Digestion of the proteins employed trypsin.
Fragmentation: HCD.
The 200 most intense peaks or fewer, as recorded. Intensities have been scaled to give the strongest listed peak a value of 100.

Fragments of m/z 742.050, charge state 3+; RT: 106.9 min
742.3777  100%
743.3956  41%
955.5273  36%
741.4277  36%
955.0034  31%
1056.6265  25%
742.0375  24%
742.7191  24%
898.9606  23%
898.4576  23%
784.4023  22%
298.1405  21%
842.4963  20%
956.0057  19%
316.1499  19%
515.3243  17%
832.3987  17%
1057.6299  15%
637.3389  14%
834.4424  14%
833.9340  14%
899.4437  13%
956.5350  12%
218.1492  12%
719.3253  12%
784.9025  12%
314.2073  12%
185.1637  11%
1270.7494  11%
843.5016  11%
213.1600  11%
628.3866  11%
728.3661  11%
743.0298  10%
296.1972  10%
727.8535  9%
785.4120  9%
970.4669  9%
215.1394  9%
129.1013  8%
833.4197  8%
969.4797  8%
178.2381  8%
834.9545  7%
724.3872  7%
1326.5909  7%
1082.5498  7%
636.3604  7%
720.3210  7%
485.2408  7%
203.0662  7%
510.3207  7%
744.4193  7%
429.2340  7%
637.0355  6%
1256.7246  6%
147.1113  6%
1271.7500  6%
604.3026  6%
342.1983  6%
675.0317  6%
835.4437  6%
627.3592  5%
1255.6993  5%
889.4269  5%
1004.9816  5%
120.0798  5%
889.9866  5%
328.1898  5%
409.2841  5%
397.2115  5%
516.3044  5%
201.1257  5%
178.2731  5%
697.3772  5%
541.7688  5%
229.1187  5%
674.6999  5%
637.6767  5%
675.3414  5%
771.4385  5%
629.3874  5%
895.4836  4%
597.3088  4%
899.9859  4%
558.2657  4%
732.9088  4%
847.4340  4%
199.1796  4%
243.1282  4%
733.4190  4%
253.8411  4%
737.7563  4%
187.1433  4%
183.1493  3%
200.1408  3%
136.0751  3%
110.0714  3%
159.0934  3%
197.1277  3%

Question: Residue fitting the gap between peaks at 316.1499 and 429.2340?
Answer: Here the gap is 113.0841, a match for leucine or isoleucine (L/I) with its residue mass of 113.0841.

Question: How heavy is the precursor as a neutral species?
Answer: It comes to 2223.128 Da, via (m/z − 1.00728) × 3.

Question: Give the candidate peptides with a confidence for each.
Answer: DSILEVLKDELHLDEQEAK
Reliability: 99%

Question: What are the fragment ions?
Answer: 147.11 is y(1) | 218.15 is y(2) | 604.30 is y(5) | 719.33 is y(6) | 832.40 is y(7) | 969.48 is y(8) | 485.24 is y(8)^2 | 1082.55 is y(9) | 541.77 is y(9)^2 | 1326.59 is y(11) | 727.85 is y(12)^2 | 784.40 is y(13)^2 | 833.93 is y(14)^2 | 898.46 is y(15)^2 | 955.00 is y(16)^2 | 674.70 is y(17)^3 | 203.07 is b(2) | 316.15 is b(3) | 429.23 is b(4) | 558.27 is b(5) | 1255.70 is b(11) | 129.10 is y(1)-18 | 200.14 is y(2)-18 | 201.13 is y(2)-17 | 298.14 is b(3)-18 | 744.42 is b(13)-18^2 | 296.20 is int(SIL-18) | 314.21 is int(SIL) | 110.07 is immonium H | 675.03 is y(17)^3 13C | 784.90 is y(13)^2 13C | 834.44 is y(14)^2 13C | 898.96 is y(15)^2 13C